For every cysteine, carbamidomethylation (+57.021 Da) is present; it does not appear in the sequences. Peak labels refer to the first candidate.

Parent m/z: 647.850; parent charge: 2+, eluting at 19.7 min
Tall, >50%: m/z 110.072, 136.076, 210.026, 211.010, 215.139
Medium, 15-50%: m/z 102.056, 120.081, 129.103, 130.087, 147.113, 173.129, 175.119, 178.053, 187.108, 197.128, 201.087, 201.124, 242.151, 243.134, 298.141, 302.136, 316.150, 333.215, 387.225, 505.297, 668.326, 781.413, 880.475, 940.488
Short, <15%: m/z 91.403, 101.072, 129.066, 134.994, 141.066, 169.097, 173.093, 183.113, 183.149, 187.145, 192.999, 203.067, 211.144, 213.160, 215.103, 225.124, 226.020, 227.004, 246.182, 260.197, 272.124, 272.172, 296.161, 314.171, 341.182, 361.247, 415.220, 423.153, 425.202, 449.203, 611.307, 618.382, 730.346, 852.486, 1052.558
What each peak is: 147.113 y1, 246.182 y2, 333.215 y3, 611.307 y5, 668.326 y6, 781.413 y7, 880.475 y8, 201.124 b2, 316.150 b3, 415.220 b4, 129.103 y1-H2O, 130.087 y1-NH3, 183.113 b2-H2O, 298.141 b3-H2O, 173.129 a2, 387.225 a4, 302.136 int SDV, 314.171 int DVV, 423.153 int GYDS, 449.203 int LGYD, 136.076 Y immonium
Call: LSDVVLGYDSVK [confident]
Mods: none; Chemical formula: C58H95N13O20; Source protein: Aldose 1-epimerase (LOC100798975, I1L5Z2); Location: 65-76; Precursor neutral mass: 1293.685 Da; Order not shown by the fragments: L1-S2, Y8-D9

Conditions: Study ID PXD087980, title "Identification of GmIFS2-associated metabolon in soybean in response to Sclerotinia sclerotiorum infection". Derived from Glycine max. Sample details: strain: Williams 82; material: stem; genotype: GmIFS2-YFP transgenic; treatment: Sclerotinia sclerotiorum infection; extract: anti-GFP co-immunoprecipitation. Digested with trypsin. Note that the instrument was Q Exactive.